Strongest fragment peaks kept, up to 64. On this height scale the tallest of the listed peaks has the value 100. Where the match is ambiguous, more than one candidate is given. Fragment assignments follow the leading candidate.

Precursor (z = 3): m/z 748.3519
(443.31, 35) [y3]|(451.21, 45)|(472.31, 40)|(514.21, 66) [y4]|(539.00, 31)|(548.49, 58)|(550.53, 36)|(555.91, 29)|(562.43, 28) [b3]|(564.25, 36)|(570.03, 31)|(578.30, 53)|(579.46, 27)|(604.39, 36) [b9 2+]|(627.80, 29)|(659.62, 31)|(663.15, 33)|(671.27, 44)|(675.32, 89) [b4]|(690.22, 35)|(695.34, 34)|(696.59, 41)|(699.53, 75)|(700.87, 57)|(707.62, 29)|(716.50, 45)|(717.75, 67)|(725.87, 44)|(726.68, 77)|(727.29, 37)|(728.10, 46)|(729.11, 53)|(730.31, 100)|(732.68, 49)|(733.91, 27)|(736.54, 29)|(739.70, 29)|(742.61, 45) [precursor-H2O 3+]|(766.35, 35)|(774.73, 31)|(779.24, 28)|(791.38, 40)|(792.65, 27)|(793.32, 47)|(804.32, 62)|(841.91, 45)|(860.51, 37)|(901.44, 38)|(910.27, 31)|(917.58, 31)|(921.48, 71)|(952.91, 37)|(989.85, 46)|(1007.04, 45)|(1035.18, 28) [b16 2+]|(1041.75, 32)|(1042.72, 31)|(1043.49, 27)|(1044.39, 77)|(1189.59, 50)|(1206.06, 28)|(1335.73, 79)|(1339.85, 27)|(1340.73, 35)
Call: (+304.21)-AADLVSENCETYEAHMR - 0.50
Observed mass: 2242.034 Da

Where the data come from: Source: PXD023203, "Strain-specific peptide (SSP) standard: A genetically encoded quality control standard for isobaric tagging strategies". This sample is of Mus musculus origin. Recorded for this sample: material: liver; mixed channels: liver from 8 mouse strains (129S1/SvImJ, A/J, C57BL/6J, CAST/EiJ, NOD/ShiLtJ, NZO/HlLtJ, PWK/PhJ, WSB/EiJ). Digestion of the proteins employed trypsin. Run on Orbitrap Eclipse, fragmented with CID. MS2 resolution: low (0.5 m/z tolerance).